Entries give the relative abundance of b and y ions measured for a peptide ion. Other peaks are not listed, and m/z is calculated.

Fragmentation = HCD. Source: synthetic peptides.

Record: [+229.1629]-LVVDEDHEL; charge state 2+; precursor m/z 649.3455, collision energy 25
132.10 10 y1
261.14 10 y2
343.25 30 b1
398.20 90 y3
442.32 20 b2
513.23 50 y4
519.28 480 b7++
583.80 999 b8++
642.27 70 y5
656.42 150 b4
757.30 10 y6
785.46 70 b5
900.49 220 b6
1037.55 30 b7

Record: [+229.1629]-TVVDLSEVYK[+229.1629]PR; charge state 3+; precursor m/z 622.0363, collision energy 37
175.12 120 y1
272.17 240 y2
315.22 40 y3++
331.22 180 b1
396.75 90 y4++
430.29 230 b2
446.28 450 y5++
510.81 50 y6++
529.35 180 b3
554.32 100 y7++
610.86 939 y8++
629.43 80 y3
644.38 999 b4
668.38 90 y9++
717.91 170 y10++
757.47 190 b5
767.45 180 y11++
792.49 220 y4
796.97 210 b10++
844.50 150 b6
845.49 160 b11++
891.56 120 y5
973.54 240 b7
1020.60 90 y6
1072.61 70 b8
1107.64 160 y7
1220.72 60 y8
1235.67 30 b9
1335.75 110 y9
1434.82 60 y10
1533.88 20 y11

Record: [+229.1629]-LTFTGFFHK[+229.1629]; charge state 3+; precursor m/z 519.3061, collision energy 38
257.17 909 y2++
330.71 210 y3++
343.25 140 b1
376.28 999 y1
404.24 30 y4++
432.75 40 y5++
444.30 240 b2
483.27 30 y6++
513.33 889 y2
556.81 10 y7++
590.82 20 b8++
591.37 190 b3
607.33 30 y8++
660.40 260 y3
692.42 160 b4
749.44 799 b5
807.47 30 y4
864.49 60 y5
896.51 390 b6
965.54 30 y6
1043.58 110 b7

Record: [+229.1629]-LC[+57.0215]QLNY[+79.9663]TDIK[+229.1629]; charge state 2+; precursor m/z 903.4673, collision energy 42
343.25 739 b1
376.28 979 y1
489.36 999 y2
503.28 579 b2
631.34 579 b3
705.43 150 y4
744.43 260 b4
858.47 290 b5
948.46 50 y5
1062.51 40 y6
1175.59 30 y7
1317.57 70 b8

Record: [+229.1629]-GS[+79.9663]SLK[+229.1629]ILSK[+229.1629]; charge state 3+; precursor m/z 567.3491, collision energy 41
287.19 450 b1
376.28 619 y1
454.19 140 b2
463.31 999 y2
506.29 220 b5++
523.87 490 y5++
541.22 50 b3
562.83 120 b6++
576.39 969 y3
580.41 240 y6++
619.37 70 b7++
623.93 509 y7++
654.31 50 b4
689.48 539 y4

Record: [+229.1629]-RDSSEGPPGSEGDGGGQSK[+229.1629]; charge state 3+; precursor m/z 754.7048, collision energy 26
251.15 49 b2++
376.28 73 y1
402.71 171 b5++
463.31 146 y2
467.74 49 y8++
479.74 268 b7++
501.30 49 b2
528.27 97 b8++
556.78 73 b9++
591.37 49 y3
600.30 97 b10++
648.39 97 y4
652.82 49 y12++
664.82 219 b11++
693.33 122 b12++
701.34 219 y13++
705.41 97 y5
729.85 73 y14++
750.84 999 b13++
762.43 658 y6
779.35 97 b14++
804.40 97 b5
807.86 49 b15++
836.37 24 b16++
861.43 146 b6
877.46 73 y7
881.41 24 y17++
900.40 49 b17++
934.48 219 y8
1063.52 73 y9
1112.55 24 b9
1150.55 49 y10
1207.58 73 y11
1304.63 146 y12
1328.63 49 b11
1385.65 24 b12
1458.70 49 y14

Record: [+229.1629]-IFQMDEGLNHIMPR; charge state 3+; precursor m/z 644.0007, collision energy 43
175.12 549 y1
272.17 629 y2
327.18 170 y5++
343.25 999 b1
384.20 30 y6++
403.21 689 y3
490.32 779 b2
516.30 669 y4
618.38 829 b3
653.36 280 y5
749.42 140 b4
767.40 210 y6
864.45 400 b5
880.48 20 y7
937.50 90 y8
993.49 90 b6
1050.51 210 b7
1066.55 40 y9
1163.60 30 b8
1181.57 30 y10
1277.64 50 b9
1312.61 10 y11

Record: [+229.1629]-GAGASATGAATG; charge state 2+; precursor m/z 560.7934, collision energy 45
177.09 250 y2
248.12 10 y3
287.19 60 b1
358.23 110 b2
415.25 240 b3
486.29 739 b4
573.32 999 b5
644.36 400 b6
745.40 170 b7
802.43 410 b8
873.46 80 b9

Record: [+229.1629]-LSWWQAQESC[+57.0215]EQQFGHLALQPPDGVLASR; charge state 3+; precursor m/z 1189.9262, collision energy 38
175.12 120 y1
262.15 40 y2
333.19 50 y3
343.25 210 b1
430.29 260 b2
446.27 60 y4
456.25 40 y9++
545.34 30 y5
602.36 969 y6
616.37 270 b3
717.39 90 y7
802.44 250 b4
814.44 150 y8
911.49 999 y9
930.50 310 b5
1001.54 200 b6
1039.55 150 y10
1116.51 90 b16++
1129.60 140 b7
1152.64 160 y11
1173.05 30 b17++
1208.57 60 b18++
1223.67 260 y12
1258.64 120 b8
1336.76 130 y13
1345.67 60 b9
1473.82 20 y14
1505.70 30 b10
1530.84 40 y15
1634.75 30 b11
1677.91 20 y16

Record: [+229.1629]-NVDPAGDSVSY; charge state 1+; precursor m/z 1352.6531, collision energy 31
344.21 150 b1
443.28 120 b2
558.31 999 b3
655.36 40 b4
726.40 80 b5
783.42 40 b6
795.35 70 y8
898.45 290 b7
985.48 140 b8
1084.55 90 b9
1171.58 60 b10

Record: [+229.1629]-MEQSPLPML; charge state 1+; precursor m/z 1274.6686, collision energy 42
263.14 150 y2
360.20 130 y3
361.21 599 b1
490.25 999 b2
618.31 669 b3
705.34 340 b4
802.40 50 b5
915.48 40 b6

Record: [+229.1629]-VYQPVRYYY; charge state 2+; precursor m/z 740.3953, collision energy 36
182.08 30 y1
329.24 400 b1
345.14 80 y2
486.80 300 b6++
492.30 350 b2
568.33 60 b7++
620.36 999 b3
649.86 70 b8++
664.31 60 y4
717.41 50 b4
763.38 30 y5
816.48 170 b5
860.43 390 y6
988.49 250 y7
1151.55 719 y8

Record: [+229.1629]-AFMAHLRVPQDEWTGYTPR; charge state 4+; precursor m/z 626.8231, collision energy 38
175.12 619 y1
272.17 320 y2
301.21 350 b1
352.87 160 b7+++
373.22 120 y3
385.89 40 b8+++
394.21 140 b5++
418.24 40 b9+++
448.28 390 b2
450.75 50 b6++
460.93 40 b10+++
499.27 110 b11+++
528.80 400 b7++
536.28 160 y4
578.34 170 b8++
579.32 430 b3
593.30 889 y5
650.35 579 b4
690.89 130 b10++
694.35 759 y6
748.41 999 b11++
787.41 140 b5
812.93 270 b12++
880.43 150 y7
900.50 100 b6

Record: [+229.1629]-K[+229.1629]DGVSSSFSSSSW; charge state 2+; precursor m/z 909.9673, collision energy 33
205.10 470 y1
292.13 579 y2
379.16 70 y3
466.19 40 y4
516.81 240 b6++
553.23 50 y5
560.32 709 b7++
587.43 160 b1
633.86 709 b8++
677.37 999 b9++
700.29 30 y6
702.46 509 b2
720.89 689 b10++
759.48 70 b3
764.41 619 b11++
807.92 400 b12++
858.54 180 b4
945.58 80 b5
1032.61 80 b6
1117.48 20 y11
1119.64 110 b7
1266.71 110 b8
1353.74 70 b9
1440.77 40 b10
1527.81 10 b11